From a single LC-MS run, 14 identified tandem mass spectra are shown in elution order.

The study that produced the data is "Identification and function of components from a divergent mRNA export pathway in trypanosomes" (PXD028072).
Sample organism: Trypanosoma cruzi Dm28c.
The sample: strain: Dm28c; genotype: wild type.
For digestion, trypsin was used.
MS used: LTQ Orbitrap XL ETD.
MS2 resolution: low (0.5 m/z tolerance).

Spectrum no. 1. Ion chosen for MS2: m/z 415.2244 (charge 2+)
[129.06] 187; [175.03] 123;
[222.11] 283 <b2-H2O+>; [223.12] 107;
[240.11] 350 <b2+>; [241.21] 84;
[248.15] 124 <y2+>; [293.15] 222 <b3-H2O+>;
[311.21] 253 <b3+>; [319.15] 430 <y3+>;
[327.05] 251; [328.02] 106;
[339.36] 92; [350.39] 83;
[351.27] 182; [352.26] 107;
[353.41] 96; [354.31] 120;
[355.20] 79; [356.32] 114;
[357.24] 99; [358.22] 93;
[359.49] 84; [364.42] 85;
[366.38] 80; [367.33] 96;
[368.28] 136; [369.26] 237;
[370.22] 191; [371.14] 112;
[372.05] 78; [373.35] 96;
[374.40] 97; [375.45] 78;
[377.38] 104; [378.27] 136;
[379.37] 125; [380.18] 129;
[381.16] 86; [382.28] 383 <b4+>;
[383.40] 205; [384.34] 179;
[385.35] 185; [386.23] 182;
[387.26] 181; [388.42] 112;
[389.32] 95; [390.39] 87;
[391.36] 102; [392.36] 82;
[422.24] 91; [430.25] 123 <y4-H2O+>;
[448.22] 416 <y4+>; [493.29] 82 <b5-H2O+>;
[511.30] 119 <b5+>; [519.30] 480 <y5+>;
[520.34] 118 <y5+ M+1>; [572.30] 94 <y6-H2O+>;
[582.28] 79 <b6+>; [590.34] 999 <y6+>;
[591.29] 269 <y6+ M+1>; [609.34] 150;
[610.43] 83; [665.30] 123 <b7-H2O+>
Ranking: {"[Gln->pyro-Glu]-QKAAEATK": "99%"}
Chemical formula: C35H60N10O13
Calculated monoisotopic mass: 828.4341 Da
Bonds covered: 5 of 7
Protein match: Uncharacterized protein (TCDM_01589, V5BP87)
Neutral mass: 828.434 Da
Order not fixed by the main ion series: Q1-K2, T7-K8

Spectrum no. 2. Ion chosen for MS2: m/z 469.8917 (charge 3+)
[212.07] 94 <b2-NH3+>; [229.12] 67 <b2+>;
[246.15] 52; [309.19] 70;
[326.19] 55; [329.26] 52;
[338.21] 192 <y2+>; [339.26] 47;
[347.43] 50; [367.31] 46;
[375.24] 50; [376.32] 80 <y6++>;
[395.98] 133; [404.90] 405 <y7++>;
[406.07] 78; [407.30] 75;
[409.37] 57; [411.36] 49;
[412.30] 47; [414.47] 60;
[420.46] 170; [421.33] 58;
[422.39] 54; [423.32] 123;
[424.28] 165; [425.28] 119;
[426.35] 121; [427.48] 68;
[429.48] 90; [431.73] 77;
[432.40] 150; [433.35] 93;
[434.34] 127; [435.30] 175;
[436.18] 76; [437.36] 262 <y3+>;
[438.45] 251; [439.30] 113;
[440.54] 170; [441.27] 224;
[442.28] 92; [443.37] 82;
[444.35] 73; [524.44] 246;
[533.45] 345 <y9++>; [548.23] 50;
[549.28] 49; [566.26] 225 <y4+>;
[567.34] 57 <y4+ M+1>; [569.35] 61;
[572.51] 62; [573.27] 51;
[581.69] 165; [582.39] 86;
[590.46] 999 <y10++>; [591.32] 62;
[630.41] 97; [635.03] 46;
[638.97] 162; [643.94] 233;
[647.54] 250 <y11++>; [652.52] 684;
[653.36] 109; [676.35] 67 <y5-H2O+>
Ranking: {"NNNEQGGKEVYR": "99%"}
Chemical formula: C57H90N20O22
Calculated monoisotopic mass: 1406.6539 Da
Bonds covered: 8 of 11
Protein match: C2 domain-containing protein (TCDM_11424, V5B4V3)
Neutral mass: 1406.653 Da
Order not fixed by the main ion series: E4-Q5, G7-K8, Y11-R12

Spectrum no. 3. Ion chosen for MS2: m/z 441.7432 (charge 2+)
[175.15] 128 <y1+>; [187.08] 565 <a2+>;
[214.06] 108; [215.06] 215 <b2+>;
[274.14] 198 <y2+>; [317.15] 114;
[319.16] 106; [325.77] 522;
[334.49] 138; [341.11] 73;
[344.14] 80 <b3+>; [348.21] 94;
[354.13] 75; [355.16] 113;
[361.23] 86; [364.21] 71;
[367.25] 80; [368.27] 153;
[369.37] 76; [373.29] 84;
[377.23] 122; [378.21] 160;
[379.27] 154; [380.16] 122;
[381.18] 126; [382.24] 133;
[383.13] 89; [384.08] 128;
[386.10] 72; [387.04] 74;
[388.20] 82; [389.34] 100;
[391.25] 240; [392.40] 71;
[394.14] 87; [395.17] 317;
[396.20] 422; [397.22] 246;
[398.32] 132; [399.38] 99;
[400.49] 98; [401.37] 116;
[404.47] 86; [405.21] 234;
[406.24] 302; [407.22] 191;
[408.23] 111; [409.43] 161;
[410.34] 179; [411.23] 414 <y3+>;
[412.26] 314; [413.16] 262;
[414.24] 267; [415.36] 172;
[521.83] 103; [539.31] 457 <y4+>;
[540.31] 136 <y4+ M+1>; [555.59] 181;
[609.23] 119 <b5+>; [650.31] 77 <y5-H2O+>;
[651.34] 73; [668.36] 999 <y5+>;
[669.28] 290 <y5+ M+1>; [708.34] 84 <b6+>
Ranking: {"TLEQHVR": "99%"}
Chemical formula: C37H63N13O12
Calculated monoisotopic mass: 881.4719 Da
Bonds covered: 5 of 6
Protein match: fumarate reductase (NADH) (TCDM_03631, V5DJK9)
Neutral mass: 881.472 Da
Order not fixed by the main ion series: T1-L2

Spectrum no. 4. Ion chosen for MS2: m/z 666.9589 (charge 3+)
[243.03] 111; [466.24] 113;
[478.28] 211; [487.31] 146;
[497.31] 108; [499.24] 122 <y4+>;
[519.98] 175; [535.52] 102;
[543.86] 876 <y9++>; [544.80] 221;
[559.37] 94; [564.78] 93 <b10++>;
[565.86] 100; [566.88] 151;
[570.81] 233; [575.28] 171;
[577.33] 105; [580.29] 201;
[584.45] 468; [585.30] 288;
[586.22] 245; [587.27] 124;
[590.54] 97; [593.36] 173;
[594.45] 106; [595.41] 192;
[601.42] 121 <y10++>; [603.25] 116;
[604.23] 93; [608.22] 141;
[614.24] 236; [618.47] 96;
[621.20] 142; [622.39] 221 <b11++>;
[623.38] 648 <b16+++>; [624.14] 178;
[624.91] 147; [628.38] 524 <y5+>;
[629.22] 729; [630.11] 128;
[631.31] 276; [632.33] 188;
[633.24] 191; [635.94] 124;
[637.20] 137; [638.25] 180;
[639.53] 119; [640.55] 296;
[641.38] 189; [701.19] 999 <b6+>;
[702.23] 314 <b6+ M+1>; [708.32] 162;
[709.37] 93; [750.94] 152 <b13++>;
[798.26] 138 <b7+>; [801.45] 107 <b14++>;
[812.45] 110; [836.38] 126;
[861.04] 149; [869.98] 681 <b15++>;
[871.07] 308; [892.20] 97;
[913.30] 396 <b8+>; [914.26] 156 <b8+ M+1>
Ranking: {"DGEQRDPDSQDKETHEL": "99%"}
Chemical formula: C79H123N25O36
Calculated monoisotopic mass: 1997.8563 Da
Bonds covered: 10 of 16
Neutral mass: 1997.855 Da
Order not fixed by the main ion series: D1-D6, S9-Q10

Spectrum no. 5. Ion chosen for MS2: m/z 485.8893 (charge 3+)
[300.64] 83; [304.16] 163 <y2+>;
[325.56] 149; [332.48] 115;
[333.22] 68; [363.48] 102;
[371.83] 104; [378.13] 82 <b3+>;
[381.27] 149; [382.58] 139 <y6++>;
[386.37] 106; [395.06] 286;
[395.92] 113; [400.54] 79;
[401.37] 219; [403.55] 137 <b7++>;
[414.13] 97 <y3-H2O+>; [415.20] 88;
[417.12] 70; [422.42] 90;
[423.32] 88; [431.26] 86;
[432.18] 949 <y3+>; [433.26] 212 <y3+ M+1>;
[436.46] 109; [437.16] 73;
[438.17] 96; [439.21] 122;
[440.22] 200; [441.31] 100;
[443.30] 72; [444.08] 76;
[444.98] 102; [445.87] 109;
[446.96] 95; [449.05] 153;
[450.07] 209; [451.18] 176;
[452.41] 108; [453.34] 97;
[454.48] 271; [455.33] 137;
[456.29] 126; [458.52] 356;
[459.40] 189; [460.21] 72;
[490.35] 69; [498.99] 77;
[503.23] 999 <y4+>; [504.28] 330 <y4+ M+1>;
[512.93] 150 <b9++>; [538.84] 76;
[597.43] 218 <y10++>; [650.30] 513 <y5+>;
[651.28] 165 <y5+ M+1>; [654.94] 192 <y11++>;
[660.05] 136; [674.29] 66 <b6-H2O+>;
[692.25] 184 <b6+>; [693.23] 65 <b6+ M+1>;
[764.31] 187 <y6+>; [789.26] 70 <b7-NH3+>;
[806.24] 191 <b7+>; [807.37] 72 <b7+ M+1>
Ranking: {"M[Oxidation]DDKSVNFAQER": "99%"}
Chemical formula: C59H94N18O23S
Calculated monoisotopic mass: 1454.6460 Da
Bonds covered: 8 of 11
Protein match: Elongation factor 1-alpha (Ef-1-alpha) (TCDM_04654, V5DGZ5)
Neutral mass: 1454.646 Da
Order not fixed by the main ion series: K4-V6, E11-R12

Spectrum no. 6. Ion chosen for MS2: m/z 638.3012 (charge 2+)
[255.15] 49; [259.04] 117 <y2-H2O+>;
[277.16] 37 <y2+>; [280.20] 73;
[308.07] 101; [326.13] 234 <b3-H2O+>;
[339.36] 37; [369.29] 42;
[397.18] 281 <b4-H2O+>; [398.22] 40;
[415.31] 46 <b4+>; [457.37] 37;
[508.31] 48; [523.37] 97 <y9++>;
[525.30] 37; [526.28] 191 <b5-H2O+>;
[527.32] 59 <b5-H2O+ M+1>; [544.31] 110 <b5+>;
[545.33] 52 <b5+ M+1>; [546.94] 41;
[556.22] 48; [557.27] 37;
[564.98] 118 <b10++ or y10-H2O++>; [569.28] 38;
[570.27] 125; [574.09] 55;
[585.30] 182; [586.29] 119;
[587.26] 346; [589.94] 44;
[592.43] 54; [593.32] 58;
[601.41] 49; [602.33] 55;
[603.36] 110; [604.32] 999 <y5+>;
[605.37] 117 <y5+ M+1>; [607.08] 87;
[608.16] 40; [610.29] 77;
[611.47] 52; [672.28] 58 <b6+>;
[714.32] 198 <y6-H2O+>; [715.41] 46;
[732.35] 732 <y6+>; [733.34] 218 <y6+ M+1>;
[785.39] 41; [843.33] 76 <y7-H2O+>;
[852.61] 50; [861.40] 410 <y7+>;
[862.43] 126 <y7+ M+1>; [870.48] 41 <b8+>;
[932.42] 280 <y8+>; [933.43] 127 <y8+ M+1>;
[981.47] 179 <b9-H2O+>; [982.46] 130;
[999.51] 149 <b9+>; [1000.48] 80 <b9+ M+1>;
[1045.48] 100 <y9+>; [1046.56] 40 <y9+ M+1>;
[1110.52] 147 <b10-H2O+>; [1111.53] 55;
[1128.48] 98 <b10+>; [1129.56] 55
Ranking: {"ETLAEKPTEEE": "99%"}
Chemical formula: C53H86N12O24
Calculated monoisotopic mass: 1274.5878 Da
Bonds covered: 8 of 10
Protein match: RRM domain-containing protein (TCDM_04393, V5BL51)
Neutral mass: 1274.588 Da
Order not fixed by the main ion series: E1-T2, P7-T8

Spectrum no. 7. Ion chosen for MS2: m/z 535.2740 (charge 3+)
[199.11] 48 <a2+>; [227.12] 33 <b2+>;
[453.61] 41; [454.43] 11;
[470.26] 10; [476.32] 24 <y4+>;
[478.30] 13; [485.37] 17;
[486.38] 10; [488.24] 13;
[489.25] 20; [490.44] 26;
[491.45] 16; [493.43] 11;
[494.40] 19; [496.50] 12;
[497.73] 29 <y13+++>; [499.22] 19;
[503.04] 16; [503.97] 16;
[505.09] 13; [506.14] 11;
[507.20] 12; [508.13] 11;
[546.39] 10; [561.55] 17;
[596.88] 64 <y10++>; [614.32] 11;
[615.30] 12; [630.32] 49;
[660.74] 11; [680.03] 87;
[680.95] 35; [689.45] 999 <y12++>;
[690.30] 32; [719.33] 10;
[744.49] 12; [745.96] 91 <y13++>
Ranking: {"IIGQTEDENKPFGR": "90%"}
Chemical formula: C69H110N20O24
Calculated monoisotopic mass: 1602.8002 Da
Bonds covered: 4 of 13
Neutral mass: 1602.800 Da
Order not fixed by the main ion series: G3-Q4, T5-K10, P11-R14

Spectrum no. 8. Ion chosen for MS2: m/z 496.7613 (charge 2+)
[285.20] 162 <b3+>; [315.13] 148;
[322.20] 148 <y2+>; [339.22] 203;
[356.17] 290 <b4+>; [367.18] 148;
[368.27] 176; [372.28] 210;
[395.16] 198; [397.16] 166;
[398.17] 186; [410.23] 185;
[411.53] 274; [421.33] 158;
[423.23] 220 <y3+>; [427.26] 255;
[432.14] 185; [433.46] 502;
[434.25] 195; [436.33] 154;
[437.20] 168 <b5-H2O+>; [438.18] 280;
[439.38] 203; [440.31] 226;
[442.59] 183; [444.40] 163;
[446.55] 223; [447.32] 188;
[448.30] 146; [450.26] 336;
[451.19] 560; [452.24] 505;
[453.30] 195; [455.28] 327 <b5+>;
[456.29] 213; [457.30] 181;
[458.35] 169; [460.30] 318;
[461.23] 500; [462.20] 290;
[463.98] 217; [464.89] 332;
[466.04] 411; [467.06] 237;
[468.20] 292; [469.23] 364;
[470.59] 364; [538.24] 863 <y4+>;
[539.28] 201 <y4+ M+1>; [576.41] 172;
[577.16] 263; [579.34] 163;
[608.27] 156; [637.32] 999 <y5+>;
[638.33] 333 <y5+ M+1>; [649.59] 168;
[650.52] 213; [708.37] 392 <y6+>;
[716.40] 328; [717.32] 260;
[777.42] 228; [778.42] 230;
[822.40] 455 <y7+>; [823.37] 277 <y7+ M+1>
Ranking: {"VANAVDTFR": "99%"}
Chemical formula: C43H69N13O14
Calculated monoisotopic mass: 991.5087 Da
Bonds covered: 6 of 8
Protein match: Apurinic/apyrimidinic endonuclease,APE1/exoIII-related apurinic/apyrimidinic endonuclease (TCDM_08074, V5AT33)
Neutral mass: 991.508 Da
Order not fixed by the main ion series: V1-A2, F8-R9

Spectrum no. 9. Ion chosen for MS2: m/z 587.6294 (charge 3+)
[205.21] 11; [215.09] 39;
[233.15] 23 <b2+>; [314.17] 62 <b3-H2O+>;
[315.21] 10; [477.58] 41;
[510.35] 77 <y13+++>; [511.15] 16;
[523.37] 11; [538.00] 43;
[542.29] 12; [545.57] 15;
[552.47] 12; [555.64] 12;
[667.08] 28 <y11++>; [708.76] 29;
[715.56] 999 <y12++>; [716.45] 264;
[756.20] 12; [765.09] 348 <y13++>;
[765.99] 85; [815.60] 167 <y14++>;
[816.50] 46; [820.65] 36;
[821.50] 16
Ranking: {"MTVPTEAEIEDEKLR": "90%"}
Chemical formula: C74H125N19O28S
Calculated monoisotopic mass: 1759.8662 Da
Bonds covered: 4 of 14
Protein match: C2 domain-containing protein (TCDM_11424, V5B4V3)
Neutral mass: 1759.866 Da
Order not fixed by the main ion series: T5-R15

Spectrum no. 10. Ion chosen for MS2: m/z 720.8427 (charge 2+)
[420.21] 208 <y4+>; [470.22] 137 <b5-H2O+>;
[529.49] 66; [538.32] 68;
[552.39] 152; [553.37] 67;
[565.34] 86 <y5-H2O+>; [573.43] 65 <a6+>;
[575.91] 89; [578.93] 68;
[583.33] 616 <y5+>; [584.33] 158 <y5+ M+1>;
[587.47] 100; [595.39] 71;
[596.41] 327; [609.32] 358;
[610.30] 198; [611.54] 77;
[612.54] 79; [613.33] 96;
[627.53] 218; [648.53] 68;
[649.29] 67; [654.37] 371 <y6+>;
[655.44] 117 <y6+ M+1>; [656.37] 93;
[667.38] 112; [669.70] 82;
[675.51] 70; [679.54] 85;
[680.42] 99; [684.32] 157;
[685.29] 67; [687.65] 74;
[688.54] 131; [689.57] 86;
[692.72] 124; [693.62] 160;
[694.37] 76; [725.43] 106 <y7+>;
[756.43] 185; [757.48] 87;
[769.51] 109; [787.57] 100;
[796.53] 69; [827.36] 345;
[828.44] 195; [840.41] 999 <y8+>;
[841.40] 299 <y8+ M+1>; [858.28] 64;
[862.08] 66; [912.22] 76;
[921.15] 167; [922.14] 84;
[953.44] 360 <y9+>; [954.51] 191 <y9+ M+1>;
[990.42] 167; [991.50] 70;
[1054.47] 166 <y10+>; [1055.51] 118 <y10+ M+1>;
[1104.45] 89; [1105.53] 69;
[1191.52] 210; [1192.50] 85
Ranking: {"LSDATIDAAYGGMR": "99%"}
Chemical formula: C60H97N17O22S
Calculated monoisotopic mass: 1439.6715 Da
Bonds covered: 7 of 13
Protein match: Citrate synthase (TCDM_02367, V5BWC7)
Neutral mass: 1439.671 Da
Order not fixed by the main ion series: L1-A4, G11-R14

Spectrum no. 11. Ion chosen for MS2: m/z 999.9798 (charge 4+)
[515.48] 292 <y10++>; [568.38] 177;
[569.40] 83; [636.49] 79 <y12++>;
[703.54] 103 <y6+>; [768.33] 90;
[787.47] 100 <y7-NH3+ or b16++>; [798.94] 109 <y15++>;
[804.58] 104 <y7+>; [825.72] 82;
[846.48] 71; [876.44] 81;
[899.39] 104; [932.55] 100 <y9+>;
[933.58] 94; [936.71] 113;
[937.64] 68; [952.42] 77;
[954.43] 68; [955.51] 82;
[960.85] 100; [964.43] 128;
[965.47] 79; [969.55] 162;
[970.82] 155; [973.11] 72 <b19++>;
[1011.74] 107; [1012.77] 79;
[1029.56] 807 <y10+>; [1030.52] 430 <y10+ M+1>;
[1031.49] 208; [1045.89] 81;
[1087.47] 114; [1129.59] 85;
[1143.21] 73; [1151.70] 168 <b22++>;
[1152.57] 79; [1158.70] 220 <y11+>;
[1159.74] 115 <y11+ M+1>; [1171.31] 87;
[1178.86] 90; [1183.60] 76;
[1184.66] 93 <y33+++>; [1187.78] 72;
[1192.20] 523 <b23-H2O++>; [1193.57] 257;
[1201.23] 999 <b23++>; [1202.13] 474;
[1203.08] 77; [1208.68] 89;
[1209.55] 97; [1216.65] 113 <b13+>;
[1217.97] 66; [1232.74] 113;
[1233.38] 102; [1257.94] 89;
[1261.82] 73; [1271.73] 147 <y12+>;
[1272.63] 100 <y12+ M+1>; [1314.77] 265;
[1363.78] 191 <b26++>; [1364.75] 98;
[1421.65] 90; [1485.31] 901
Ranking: {"TAADSPSNTGENAQTQNKEEVEVPEVIEPGATSEIAQR": "90%"}
Chemical formula: C164H266N48O68
Calculated monoisotopic mass: 3995.8832 Da
Bonds covered: 11 of 37
Protein match: Putative kinetoplast DNA-associated protein (C4B63_208g37, A0A2V2UNH6)
Neutral mass: 3995.890 Da
Order not fixed by the main ion series: T1-S5, P6-A13, Q14-E19, E20-E22, P24-V26, G30-A31, S33-R38

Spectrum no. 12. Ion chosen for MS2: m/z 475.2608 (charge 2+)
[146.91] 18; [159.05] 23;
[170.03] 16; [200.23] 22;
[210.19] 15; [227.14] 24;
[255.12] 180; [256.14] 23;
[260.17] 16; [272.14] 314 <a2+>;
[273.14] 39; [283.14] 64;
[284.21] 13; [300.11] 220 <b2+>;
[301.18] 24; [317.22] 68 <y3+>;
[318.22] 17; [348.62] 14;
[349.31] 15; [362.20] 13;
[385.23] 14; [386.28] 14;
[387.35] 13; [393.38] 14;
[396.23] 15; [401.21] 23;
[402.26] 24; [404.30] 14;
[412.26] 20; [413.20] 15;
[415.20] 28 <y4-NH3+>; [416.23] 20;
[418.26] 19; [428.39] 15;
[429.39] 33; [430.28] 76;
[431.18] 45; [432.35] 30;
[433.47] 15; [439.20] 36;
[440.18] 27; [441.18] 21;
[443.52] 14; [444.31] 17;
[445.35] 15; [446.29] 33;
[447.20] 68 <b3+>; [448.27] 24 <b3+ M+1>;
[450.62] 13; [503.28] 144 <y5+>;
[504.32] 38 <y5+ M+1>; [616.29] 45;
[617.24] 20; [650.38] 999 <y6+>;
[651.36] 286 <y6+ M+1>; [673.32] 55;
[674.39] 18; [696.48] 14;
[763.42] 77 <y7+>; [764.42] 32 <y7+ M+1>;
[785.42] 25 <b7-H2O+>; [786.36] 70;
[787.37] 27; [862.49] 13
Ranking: {"WLFADGLK": "99%"}
Chemical formula: C47H68N10O11
Calculated monoisotopic mass: 948.5069 Da
Bonds covered: 4 of 7
Protein match: Flagellar attachment zone protein 1 (TCDM_07343, V5BAB9)
Neutral mass: 948.507 Da
Order not fixed by the main ion series: A4-D5, G6-K8

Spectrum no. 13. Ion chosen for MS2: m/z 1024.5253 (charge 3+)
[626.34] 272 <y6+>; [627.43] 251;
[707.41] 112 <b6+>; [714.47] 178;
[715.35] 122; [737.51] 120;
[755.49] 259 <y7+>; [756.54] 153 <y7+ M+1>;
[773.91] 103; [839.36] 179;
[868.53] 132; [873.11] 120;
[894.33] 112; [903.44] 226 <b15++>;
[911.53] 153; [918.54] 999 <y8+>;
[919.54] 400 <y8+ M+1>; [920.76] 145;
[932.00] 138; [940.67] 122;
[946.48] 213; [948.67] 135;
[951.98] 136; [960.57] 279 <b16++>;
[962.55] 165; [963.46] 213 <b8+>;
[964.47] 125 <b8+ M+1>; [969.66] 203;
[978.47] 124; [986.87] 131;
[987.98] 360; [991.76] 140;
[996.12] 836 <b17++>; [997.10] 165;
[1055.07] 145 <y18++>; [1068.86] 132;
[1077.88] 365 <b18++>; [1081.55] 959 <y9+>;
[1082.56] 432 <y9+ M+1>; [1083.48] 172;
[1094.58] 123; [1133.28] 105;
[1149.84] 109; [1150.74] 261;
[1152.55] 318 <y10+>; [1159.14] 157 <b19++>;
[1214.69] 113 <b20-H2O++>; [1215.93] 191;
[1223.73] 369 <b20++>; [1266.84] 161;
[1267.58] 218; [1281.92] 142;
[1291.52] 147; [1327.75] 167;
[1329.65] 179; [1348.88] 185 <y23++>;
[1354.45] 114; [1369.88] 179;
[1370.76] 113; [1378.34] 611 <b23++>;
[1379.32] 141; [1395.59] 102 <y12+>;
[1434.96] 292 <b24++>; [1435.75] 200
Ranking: {"LYVDTDQQPDKFLLENAYYEPLVLGK": "99%"}
Chemical formula: C143H215N31O44
Calculated monoisotopic mass: 3070.5539 Da
Bonds covered: 12 of 25
Protein match: Clathrin heavy chain (TCDM_03193, V5BJW2)
Neutral mass: 3070.554 Da
Order not fixed by the main ion series: L1-V3, D4-D6, P9-L14, P21-V23, G25-K26

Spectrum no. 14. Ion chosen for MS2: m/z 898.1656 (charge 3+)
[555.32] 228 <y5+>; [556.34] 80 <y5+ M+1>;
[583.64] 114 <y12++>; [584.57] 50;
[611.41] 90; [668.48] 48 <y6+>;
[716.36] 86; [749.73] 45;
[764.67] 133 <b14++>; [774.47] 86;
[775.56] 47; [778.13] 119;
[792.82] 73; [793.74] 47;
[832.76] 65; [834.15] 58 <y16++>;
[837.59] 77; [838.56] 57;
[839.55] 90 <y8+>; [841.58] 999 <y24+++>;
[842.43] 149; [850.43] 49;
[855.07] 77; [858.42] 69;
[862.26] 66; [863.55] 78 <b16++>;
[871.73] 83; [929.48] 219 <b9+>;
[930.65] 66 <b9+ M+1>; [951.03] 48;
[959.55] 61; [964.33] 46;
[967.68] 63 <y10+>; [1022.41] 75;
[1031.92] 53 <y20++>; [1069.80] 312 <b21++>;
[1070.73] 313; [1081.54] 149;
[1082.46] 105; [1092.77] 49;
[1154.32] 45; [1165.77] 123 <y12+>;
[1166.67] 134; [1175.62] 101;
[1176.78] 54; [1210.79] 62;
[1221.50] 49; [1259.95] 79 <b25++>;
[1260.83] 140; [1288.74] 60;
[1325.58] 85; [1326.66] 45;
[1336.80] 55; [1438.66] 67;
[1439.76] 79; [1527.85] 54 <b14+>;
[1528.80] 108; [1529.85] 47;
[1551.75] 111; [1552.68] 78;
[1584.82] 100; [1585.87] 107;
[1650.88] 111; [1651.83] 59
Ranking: {"AVVDVFGKLPWDVTPTAGGNIPALVR": "90%"}
Chemical formula: C125H198N32O34
Calculated monoisotopic mass: 2691.4748 Da
Bonds covered: 10 of 25
Neutral mass: 2691.475 Da
Order not fixed by the main ion series: A1-V2, V3-F6, G7-L9, W11-T14, P15-T16, A17-G18, G19-N20, P22-V25